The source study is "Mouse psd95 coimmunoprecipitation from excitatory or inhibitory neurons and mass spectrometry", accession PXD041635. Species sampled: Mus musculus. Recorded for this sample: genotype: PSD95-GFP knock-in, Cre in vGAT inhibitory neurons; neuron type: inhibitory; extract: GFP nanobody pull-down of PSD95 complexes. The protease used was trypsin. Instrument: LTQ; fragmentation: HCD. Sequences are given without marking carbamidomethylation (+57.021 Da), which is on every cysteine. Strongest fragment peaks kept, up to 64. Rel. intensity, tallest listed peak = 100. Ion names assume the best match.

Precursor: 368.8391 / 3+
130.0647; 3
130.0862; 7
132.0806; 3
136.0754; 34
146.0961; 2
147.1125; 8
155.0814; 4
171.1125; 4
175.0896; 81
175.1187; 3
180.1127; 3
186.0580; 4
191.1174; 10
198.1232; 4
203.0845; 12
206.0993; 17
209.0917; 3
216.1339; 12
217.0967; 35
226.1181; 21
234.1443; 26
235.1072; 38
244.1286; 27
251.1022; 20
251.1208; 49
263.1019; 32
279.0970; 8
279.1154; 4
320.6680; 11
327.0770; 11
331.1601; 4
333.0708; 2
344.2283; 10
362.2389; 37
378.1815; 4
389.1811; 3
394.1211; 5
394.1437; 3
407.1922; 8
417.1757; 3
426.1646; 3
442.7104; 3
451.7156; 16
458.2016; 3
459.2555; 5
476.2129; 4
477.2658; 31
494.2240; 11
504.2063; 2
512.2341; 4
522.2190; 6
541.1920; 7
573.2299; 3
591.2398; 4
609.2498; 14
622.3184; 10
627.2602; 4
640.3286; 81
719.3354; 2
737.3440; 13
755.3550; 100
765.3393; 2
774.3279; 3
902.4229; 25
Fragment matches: 147.11 y(1) | 234.14 y(2) | 362.24 y(3) | 477.27 y(4) | 640.33 y(5) | 320.67 y(5)²⁺ | 755.36 y(6) | 378.18 y(6)²⁺ | 902.42 y(7) | 451.72 y(7)²⁺ | 203.08 b(2) | 130.09 y(1)-NH3 | 216.13 y(2)-H2O | 344.23 y(3)-H2O | 459.26 y(4)-H2O | 622.32 y(5)-H2O | 737.34 y(6)-H2O | 442.71 y(7)-H2O²⁺ | 175.09 a(2) | 235.11 internal-FD-CO | 244.13 internal-DK | 251.10 internal-DY-CO | 251.12 internal-MF-CO | 263.10 internal-FD | 279.10 internal-DY | 279.12 internal-MF | 331.16 internal-DKS | 394.12 internal-DYD | 394.14 internal-MFD | 407.19 internal-YDK | 426.16 internal-FDY | 494.22 internal-YDKS | 522.22 internal-DYDK | 541.19 internal-FDYD | 136.08 Imm-Y
Match: AMFDYDKSK
Chance of being right: 99%
Error: -0.2 ppm
Matched intensity: 81%
Bond coverage: 7 of 8
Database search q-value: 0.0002
Source protein: Disks large homolog 2 (Dlg2, Q91XM9)
Residues: 543-551
Organism: Mus musculus
Residues whose order the peaks leave open: A1-M2